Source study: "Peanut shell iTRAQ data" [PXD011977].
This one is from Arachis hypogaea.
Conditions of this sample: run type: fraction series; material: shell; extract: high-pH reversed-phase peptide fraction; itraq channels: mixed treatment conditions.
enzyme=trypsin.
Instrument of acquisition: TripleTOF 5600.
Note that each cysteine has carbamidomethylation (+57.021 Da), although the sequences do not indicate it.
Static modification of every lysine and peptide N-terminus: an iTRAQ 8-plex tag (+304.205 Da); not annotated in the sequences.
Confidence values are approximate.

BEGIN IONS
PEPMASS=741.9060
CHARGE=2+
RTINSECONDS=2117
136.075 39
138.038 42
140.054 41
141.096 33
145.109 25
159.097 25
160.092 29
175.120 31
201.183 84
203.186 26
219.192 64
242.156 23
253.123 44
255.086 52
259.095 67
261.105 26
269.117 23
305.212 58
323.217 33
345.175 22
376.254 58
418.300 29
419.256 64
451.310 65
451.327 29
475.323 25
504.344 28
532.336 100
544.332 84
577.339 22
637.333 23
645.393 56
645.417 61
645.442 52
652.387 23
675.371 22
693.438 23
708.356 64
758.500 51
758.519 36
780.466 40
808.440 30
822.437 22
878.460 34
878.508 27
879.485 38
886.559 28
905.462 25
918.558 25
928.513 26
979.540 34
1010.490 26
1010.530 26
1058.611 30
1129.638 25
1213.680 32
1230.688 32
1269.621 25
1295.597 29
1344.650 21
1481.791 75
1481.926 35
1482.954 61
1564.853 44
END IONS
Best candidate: NLILQGDATFS
Posterior probability: 0.99
Precursor error: -3.9 ppm; Bonds covered: 8 of 10; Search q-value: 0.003; Precursor neutral mass: 1481.797 Da; Peptide ends: one end was not made by the enzyme
Peak labels: b1 (419.256); b2 (532.336); b3 (645.417); b4 (758.500); b5 (886.559); b7 (1058.611); b8 (1129.638); b9 (1230.688); b9-NH3 (1213.680); a2 (504.344); whole tag (305.212)